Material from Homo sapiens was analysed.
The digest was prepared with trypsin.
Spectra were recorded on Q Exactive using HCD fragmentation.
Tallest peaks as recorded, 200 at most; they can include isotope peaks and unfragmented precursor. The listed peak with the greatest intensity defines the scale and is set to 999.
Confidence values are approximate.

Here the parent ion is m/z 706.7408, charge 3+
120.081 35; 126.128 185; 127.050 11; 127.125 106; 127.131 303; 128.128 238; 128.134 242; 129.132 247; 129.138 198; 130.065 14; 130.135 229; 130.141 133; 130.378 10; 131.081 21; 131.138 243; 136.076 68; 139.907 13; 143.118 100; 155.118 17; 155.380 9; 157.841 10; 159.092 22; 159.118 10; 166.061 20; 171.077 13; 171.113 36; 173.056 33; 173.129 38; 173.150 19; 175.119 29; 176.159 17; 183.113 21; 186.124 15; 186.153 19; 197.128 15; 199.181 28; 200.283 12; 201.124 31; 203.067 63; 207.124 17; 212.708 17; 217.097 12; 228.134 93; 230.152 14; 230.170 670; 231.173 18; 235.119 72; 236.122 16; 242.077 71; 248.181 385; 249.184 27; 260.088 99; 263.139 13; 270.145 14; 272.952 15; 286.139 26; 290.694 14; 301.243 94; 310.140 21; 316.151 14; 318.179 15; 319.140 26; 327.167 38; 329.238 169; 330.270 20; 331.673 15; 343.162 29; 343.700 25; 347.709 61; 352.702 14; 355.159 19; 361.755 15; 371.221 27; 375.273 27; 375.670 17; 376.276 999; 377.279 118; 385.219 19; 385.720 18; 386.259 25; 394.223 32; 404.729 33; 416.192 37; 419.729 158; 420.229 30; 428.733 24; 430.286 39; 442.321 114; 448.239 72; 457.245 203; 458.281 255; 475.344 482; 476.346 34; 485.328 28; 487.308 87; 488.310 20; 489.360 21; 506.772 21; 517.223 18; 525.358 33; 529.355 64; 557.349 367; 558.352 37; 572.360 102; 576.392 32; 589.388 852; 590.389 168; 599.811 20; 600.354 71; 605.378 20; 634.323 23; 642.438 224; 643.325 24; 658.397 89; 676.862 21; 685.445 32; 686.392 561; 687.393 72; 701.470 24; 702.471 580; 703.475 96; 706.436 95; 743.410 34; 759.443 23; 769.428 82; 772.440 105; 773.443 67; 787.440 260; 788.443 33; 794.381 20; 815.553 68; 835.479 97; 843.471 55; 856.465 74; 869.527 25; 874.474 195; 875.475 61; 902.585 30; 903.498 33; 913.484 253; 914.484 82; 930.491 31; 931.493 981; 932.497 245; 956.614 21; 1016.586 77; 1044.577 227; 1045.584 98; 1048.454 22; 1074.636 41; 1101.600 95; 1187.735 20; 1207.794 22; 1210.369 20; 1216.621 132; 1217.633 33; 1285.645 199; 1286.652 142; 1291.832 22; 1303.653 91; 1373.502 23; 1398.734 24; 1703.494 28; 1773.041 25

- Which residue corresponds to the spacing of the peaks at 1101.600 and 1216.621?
  The step is 115.021; aspartate (D) has residue mass 115.027 and matches it.

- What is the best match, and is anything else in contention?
  [TMT6plex]-VEVETSGIGDSLLNVK[TMT6plex] [99%]

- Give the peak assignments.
  126.128 tag reporter, 127.125 tag reporter, 127.131 tag reporter, 128.128 tag reporter, 128.134 tag reporter, 129.132 tag reporter, 129.138 tag reporter, 130.135 tag reporter, 130.141 tag reporter, 131.138 tag reporter, 143.118 int(GI-CO), 171.113 int(GI), 173.056 int(GD), 173.129 int(SL-CO), 183.113 int(SL-H2O), 201.124 int(SL), 203.067 int(DS), 228.134 int(LN), 230.170 cleaved tag, 231.173 cleaved tag M+1, 242.077 int(GDS-H2O), 260.088 int(GDS), 286.139 int(IGD), 301.243 a1, 316.151 int(DSL), 329.238 b1, 343.162 int(GIGD), 376.276 y1, 377.279 y1 M+1, 430.286 a2, 458.281 b2, 475.344 y2, 476.346 y2 M+1, 529.355 a3, 557.349 b3, 558.352 b3 M+1, 572.360 y3-NH3, 589.388 y3, 590.389 y3 M+1, 658.397 a4, 685.445 y4-NH3, 686.392 b4, 687.393 b4 M+1, 702.471 y4, 703.475 y4 M+1, 759.443 a5, 769.428 b5-H2O, 787.440 b5, 788.443 b5 M+1, 815.553 y5, 856.465 b6-H2O, 874.474 b6, 875.475 b6 M+1, 902.585 y6, 903.498 a7, 913.484 b7-H2O, 914.484 b7-H2O M+1, 931.493 b7, 932.497 b7 M+1, 1016.586 a8, 1044.577 b8, 1045.584 b8 M+1, 1074.636 y8, 1101.600 b9, 1216.621 b10, 1217.633 b10 M+1, 1285.645 b11-H2O, 1286.652 b11-H2O M+1, 1303.653 b11, 1398.734 b12-H2O

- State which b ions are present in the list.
  b1, b2, b3, b4, b5, b6, b7, b8, b9, b10 and b11.

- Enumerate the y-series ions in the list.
  y1, y2, y3, y4, y5, y6 and y8.

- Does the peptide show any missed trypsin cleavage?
  None present.